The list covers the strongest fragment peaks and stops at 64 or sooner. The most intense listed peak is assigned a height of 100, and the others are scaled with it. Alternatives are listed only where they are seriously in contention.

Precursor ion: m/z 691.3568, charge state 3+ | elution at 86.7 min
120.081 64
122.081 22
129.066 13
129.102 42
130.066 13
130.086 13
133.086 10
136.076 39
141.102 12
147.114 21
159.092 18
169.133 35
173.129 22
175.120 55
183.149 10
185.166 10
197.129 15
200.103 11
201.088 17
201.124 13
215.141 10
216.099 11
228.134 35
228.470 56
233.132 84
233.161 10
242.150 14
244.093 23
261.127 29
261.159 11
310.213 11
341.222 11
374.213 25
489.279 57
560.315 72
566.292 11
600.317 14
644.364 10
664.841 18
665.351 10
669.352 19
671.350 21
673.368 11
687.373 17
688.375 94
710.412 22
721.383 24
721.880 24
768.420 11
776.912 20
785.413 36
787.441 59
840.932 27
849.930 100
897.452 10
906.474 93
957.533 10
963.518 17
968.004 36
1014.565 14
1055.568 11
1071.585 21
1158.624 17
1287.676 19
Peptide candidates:
* M[Oxidation]LIEQLENFLDEIHRR (0.99)
PTMs: oxidation on M1 | Chemical formula: C90H146N26O28S | Error: -1.7 ppm | Share of listed intensity explained: 39% | Bond coverage: 8 of 15 | From protein: Integrator complex subunit 6 (INTS6, Q9UL03) | Location: 862-877 | Measured neutral mass: 2071.049 Da | Stretches of unproven order: M1-L2, N8-D11, E12-R15
Peak annotations:
120.081: imm. F
175.120: y1
197.129: b2-CH4SO
233.132: a2
261.127: b2
310.213: b3-CH4SO
374.213: b3
600.317: y9++
664.841: y10++
710.412: y5
721.383: y11++
721.880: y11++ isotope
776.912: y12-NH3++
785.413: y12++
840.932: y13-H2O++
849.930: y13++
906.474: y14++

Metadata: This sample is of Homo sapiens origin. Conditions of this sample: strain: HEK-293T; material: nuclear extract; extract: mNeonGreen-Trap immunoprecipitation. The sample was digested using trypsin. The mass spectrometer used was Orbitrap Exploris 480, with HCD as the fragmentation method.